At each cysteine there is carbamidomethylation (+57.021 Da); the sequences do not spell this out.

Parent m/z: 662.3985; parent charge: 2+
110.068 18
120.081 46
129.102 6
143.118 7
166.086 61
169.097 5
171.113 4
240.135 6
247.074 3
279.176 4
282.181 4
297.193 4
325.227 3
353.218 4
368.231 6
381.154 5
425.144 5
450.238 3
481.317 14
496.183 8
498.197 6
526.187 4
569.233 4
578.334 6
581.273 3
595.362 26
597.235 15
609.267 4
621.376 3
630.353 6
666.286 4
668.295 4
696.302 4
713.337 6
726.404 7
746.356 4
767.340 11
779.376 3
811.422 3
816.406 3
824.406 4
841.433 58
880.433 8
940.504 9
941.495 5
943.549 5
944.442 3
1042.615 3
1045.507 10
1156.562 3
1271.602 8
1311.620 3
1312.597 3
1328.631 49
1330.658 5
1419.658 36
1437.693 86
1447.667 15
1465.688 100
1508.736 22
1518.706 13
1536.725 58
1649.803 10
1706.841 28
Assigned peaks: no assignments
Interpretation: none found
Precursor neutral mass: 1322.782 Da

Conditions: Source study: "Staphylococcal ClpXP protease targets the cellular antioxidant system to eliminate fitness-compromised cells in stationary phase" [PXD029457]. In terms of species, the sample is from Staphylococcus aureus. Protein cleavage by trypsin. MS instrument: Orbitrap Fusion Lumos.